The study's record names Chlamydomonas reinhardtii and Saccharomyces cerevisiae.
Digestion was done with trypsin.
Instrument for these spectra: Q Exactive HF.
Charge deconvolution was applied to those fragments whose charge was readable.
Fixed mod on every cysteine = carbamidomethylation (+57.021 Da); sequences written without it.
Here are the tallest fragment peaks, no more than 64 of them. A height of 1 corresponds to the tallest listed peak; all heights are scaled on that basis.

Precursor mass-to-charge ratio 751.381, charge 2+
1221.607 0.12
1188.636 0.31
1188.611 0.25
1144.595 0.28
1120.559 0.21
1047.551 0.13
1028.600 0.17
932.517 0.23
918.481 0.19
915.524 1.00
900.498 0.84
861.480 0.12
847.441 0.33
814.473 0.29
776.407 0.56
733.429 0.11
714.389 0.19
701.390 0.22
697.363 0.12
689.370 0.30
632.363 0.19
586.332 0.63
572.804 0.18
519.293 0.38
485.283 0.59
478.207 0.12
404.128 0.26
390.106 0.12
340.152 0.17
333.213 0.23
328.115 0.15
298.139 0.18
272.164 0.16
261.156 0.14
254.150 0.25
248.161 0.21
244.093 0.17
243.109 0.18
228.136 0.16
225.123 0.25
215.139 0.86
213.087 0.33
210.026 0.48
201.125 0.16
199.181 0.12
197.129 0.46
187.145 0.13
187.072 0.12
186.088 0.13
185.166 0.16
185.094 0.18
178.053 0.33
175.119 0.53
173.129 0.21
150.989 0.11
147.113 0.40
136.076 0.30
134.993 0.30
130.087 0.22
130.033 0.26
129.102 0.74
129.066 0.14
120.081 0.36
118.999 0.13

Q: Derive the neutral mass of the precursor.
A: Computed: 1500.747 Da. Method: (m/z − 1.00728) × 2.

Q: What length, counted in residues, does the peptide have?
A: It has 13 residues.

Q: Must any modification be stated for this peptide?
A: No, none.

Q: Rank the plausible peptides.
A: EIDPDAQTIWSVK (confidence 99%)

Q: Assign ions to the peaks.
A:
- y1 +K, 147.113
- y3 +SV, 333.213
- y4 +W, 519.293
- y6 +TI, 733.429
- y7 +Q, 861.480
- y8 +A, 932.517
- y9 +D, 1047.551
- y10 +P, 1144.595
- y10++, 572.804
- y1-H2O, 129.102
- y1-NH3, 130.087
- b2-H2O, 225.123
- b3-H2O, 340.152
- a2, 215.139